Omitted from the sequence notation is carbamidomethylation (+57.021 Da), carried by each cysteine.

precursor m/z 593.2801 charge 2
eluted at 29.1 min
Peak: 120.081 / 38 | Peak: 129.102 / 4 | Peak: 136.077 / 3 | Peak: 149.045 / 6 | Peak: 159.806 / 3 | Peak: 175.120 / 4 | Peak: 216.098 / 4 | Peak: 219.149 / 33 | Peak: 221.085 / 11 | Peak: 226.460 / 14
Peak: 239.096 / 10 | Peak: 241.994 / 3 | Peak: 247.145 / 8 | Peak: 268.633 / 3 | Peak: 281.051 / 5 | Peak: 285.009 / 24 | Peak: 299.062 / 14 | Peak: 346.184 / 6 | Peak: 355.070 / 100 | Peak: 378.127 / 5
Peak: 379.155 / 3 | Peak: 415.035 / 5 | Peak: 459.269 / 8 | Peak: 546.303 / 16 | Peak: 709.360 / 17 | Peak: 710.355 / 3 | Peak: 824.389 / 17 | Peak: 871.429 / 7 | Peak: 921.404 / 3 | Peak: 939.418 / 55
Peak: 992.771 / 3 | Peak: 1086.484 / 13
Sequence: VFDDYSLGNR 99%
Mods: none
Chemical formula: C52H76N14O18
Calculated monoisotopic mass: 1184.5462 Da
Precursor error: -0.5 ppm
Share of listed intensity explained: 50%
Bond coverage: 8 of 9
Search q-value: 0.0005
Measured neutral mass: 1184.546 Da
What each peak is:
175.120 → y1
346.184 → y3
459.269 → y4
546.303 → y5
709.360 → y6
824.389 → y7
939.418 → y8
1086.484 → y9
247.145 → b2
921.404 → y8-H2O
219.149 → a2
378.127 → internal-FDD
120.081 → F immonium
136.077 → Y immonium

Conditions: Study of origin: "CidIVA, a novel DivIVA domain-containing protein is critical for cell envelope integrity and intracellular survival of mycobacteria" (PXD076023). Sample details: organism: Mycobacterium smegmatis; material: cell lysate immunoprecipitate; treatment: anti-FLAG pull-down; time: 12 h growth. The enzyme used for digestion was trypsin. Fragmentation: HCD; instrument: orbitrap.